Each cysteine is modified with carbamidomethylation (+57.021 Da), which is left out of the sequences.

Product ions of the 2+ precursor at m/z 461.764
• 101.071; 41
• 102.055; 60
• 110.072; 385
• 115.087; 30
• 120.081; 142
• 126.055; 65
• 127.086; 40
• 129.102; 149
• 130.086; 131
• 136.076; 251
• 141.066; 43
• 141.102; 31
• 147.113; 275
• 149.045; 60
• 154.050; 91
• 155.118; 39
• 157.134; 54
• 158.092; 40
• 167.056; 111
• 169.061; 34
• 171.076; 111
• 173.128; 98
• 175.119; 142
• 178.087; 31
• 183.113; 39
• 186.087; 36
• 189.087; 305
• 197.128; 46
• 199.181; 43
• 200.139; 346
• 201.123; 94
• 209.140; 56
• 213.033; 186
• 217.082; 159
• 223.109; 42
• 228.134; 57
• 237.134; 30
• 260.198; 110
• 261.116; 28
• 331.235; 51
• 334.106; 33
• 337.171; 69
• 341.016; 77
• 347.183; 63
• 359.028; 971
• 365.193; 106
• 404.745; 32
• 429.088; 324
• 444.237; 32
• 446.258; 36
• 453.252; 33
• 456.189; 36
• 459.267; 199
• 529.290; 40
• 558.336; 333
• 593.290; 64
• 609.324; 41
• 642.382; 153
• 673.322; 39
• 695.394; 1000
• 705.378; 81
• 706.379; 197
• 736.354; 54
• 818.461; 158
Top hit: NIHVNLGR
P(correct): 99%
Could also be: n/a
PTMs: none
Molecular formula: C39H67N15O11
Monoisotopic mass: 921.5144 Da
Share of listed intensity explained: 33%
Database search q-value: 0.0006
Protein: Cytoplasmic dynein 1 heavy chain 1 (dync1h1, Q2LEK1)
Precursor neutral mass: 921.513 Da
Peak assignments:
mz,ion
695.394,y6
110.072,immonium H
200.139,a2
558.336,y5
459.267,y4
175.119,y1
365.193,b3
347.183,b3-H2O
228.134,b2
158.092,y1-NH3
453.252,p-NH3²⁺
404.745,y7²⁺

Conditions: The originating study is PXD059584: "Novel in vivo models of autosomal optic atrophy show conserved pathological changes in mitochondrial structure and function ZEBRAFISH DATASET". Source species: Danio rerio. Recorded for this sample: material: larval heads. Enzyme used for proteolysis: trypsin. Measured on Q Exactive. Fragment peaks have been charge-reduced to 1+ wherever their charge could be determined.